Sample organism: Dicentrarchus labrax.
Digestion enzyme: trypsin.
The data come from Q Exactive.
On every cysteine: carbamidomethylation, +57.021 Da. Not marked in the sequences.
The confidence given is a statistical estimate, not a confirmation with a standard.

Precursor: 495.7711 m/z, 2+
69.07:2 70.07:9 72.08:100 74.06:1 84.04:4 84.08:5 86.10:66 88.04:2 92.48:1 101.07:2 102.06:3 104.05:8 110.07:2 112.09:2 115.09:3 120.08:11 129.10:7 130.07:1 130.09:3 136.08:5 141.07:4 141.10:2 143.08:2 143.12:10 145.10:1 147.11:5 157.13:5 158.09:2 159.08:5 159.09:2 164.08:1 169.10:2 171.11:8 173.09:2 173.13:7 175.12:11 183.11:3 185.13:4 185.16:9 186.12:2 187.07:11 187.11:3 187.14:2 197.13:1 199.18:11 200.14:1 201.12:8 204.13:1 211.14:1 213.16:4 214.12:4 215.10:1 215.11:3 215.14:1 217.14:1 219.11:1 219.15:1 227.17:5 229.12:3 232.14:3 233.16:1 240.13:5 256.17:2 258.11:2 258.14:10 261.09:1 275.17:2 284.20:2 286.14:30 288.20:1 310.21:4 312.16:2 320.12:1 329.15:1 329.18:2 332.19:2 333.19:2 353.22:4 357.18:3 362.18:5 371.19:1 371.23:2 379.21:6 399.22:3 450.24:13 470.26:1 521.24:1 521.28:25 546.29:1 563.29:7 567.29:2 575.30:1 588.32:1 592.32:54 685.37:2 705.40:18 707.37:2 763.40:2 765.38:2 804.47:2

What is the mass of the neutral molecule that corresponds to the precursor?
Mass (neutral) 989.528 Da, computed as (m/z − 1.00728) × 2.

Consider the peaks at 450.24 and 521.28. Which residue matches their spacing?
A gap of 71.04 fits alanine (A), residue mass 71.04.

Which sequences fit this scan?
ADVIAAAFGR
Probability correct: 99%

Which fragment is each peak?
- 175.12: y1
- 232.14: y2
- 379.21: y3
- 450.24: y4
- 521.28: y5
- 592.32: y6
- 705.40: y7
- 804.47: y8
- 187.07: b2
- 286.14: b3
- 399.22: b4
- 470.26: b5
- 158.09: y1-NH3
- 215.11: y2-NH3
- 362.18: y3-NH3
- 575.30: y6-NH3
- 159.08: a2
- 258.14: a3
- 371.23: a4
- 115.09: internal AA-CO
- 143.08: internal AA
- 157.13: internal IA-CO
- 185.13: internal IA
- 185.16: internal VI-CO
- 187.11: internal DV-CO
- 213.16: internal VI
- 214.12: internal AAA
- 215.10: internal DV
- 219.11: internal AF
- 256.17: internal IAA
- 284.20: internal VIA
- 72.08: imm V
- 86.10: imm L/I
- 88.04: imm D
- 112.09: imm R-NH3
- 120.08: imm F

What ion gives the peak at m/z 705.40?
That's y7 at m/z 705.40, in other words the last 7 residues (IAAAFGR), charge 1+.

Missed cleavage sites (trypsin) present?
No.

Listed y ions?
y1, y2, y3, y4, y5, y6, y7 and y8.